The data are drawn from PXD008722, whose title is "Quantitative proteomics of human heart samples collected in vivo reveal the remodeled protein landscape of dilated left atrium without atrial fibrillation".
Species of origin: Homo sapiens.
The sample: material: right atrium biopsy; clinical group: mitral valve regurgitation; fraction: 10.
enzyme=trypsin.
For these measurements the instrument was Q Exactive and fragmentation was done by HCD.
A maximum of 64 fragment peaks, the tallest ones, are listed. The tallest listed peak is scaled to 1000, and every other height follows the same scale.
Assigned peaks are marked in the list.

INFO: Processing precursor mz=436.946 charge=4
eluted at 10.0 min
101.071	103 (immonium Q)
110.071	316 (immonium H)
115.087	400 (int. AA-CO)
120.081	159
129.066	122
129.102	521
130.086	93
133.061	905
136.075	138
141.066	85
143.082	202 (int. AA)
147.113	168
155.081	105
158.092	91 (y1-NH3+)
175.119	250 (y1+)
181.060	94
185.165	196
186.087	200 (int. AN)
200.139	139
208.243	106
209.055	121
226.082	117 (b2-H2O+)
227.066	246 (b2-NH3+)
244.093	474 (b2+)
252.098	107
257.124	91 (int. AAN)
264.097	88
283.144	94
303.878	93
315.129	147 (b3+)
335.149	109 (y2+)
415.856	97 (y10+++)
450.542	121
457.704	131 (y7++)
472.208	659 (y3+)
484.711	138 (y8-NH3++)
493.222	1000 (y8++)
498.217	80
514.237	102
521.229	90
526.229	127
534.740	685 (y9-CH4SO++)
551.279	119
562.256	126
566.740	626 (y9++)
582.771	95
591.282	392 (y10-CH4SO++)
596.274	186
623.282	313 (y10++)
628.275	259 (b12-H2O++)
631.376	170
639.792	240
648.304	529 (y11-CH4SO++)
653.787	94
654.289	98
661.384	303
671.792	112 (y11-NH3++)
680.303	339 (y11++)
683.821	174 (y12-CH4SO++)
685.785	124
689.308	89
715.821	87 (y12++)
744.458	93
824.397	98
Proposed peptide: DQAANLM[Oxidation]ANRGDHC[Carbamidomethyl]R (confidence 99%)
Elemental formula: C66H109N27O25S2; Theoretical neutral mass: 1743.7529 Da; Explained intensity: 59%; Bond coverage: 10 of 14; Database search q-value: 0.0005; Organism: Homo sapiens